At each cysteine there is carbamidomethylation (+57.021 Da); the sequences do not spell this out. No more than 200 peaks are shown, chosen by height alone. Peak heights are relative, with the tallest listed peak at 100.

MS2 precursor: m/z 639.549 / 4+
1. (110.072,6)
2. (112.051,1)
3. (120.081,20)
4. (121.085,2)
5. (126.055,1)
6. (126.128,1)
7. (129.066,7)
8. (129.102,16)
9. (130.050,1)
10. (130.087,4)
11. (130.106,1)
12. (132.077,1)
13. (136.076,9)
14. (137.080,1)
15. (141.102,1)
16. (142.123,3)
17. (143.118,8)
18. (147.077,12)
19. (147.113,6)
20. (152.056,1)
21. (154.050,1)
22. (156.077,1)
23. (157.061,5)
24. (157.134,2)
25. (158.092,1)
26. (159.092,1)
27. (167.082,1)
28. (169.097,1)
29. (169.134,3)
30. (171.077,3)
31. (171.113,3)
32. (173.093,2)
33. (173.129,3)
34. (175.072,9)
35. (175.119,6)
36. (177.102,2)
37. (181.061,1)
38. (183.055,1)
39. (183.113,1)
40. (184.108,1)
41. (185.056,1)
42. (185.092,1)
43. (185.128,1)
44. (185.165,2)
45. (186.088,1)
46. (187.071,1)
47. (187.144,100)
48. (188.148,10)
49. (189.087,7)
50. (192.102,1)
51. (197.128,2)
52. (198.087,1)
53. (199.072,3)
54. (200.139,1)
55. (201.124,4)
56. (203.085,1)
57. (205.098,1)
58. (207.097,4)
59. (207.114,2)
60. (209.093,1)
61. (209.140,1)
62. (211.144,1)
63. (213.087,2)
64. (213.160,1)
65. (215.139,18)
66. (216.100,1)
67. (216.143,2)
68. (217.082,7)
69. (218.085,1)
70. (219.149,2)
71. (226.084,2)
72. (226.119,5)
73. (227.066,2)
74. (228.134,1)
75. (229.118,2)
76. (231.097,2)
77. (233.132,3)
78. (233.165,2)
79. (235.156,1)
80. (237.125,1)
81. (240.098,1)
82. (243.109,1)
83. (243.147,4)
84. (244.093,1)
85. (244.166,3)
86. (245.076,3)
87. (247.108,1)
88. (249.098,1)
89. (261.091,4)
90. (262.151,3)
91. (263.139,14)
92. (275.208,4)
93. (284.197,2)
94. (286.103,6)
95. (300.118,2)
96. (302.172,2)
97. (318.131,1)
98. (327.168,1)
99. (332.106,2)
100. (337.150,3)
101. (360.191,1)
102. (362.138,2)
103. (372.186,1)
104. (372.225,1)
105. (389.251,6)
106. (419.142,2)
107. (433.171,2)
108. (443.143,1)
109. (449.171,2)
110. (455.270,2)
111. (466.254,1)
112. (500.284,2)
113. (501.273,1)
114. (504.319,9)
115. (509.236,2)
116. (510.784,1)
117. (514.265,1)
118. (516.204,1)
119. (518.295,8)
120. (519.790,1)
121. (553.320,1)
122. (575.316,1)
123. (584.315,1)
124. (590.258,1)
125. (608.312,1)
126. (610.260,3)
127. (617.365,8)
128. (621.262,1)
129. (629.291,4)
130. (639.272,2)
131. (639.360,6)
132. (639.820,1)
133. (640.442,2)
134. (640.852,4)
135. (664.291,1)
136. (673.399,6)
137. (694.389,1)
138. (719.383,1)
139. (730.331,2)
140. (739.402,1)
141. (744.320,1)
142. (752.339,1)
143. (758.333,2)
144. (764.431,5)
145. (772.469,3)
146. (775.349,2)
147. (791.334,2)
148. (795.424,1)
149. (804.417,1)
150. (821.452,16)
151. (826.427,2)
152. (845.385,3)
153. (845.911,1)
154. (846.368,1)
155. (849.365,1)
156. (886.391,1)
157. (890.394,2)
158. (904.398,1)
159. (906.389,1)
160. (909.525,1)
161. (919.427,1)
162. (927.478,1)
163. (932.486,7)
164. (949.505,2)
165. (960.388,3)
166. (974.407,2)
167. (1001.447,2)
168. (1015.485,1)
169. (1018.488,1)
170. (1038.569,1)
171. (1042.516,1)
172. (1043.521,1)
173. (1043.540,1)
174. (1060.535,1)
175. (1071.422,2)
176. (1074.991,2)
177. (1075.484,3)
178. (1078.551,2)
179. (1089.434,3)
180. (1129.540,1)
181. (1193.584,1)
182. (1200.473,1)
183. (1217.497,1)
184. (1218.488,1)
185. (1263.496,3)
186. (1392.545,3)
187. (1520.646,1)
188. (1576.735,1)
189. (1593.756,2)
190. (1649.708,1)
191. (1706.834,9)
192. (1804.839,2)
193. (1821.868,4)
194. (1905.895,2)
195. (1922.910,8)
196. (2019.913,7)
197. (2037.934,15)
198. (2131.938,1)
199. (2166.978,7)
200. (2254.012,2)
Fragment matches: 147.113 = y(1), 275.208 = y(2), 389.251 = y(3), 518.295 = y(4), 617.365 = y(5), 764.431 = y(6), 821.452 = y(7), 949.505 = y(8), 1078.551 = y(9), 360.191 = y(9)^3, 1193.584 = y(10), 1593.756 = y(13), 1706.834 = y(14), 1821.868 = y(15), 1922.910 = y(16), 2037.934 = y(17), 2166.978 = y(18), 2254.012 = y(19), 215.139 = b(2), 302.172 = b(3), 129.102 = y(1)-H2O, 130.087 = y(1)-NH3, 372.225 = y(3)-NH3, 500.284 = y(4)-H2O, 932.486 = y(8)-NH3, 466.254 = y(8)-H2O^2, 1060.535 = y(9)-H2O, 1576.735 = y(13)-NH3, 1804.839 = y(15)-NH3, 1905.895 = y(16)-NH3, 1074.991 = y(18)-H2O^2, 1075.484 = y(18)-NH3^2, 197.128 = b(2)-H2O, 187.144 = a(2), 147.077 = internal-SS-CO, 157.061 = internal-SS-H2O, 158.092 = internal-QG-CO, 173.129 = internal-LS-CO, 175.072 = internal-SS, 177.102 = internal-GF-CO, 183.113 = internal-LS-H2O, 186.088 = internal-QG, 189.087 = internal-SE-CO, 199.072 = internal-SE-H2O, 201.124 = internal-LS, 205.098 = internal-GF, 216.100 = internal-EN-CO, 217.082 = internal-SE, 226.084 = internal-EN-H2O, 227.066 = internal-ED-H2O, 229.118 = internal-DL, 243.147 = internal-NK, 244.093 = internal-EN, 245.076 = internal-ED, 372.186 = internal-ENK, 419.142 = internal-SSED, 514.265 = internal-DLRE, 516.204 = internal-REDD, 120.081 = F immonium, 121.085 = F immonium iso1, 130.106 = y(1)-H2O iso1, 188.148 = a(2) iso1, 216.143 = b(2) iso1, 218.085 = internal-SE iso1
Plausible peptides:
1. TLSSEDTDLREDDEQGFVENKK - confident
PTMs: none; Measured neutral mass: 2554.167 Da

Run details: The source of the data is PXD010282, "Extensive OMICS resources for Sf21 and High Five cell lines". The study's record names Spodoptera frugiperda and Trichoplusia ni. Sample details: strain: Sf21; material: cells; extract: tryptic peptides, high pH reversed-phase prefractionated; method: MaxQuant Andromeda peak list, HCD FTMS. Protease: trypsin. The software merged each recognised isotope cluster into one peak at charge 1.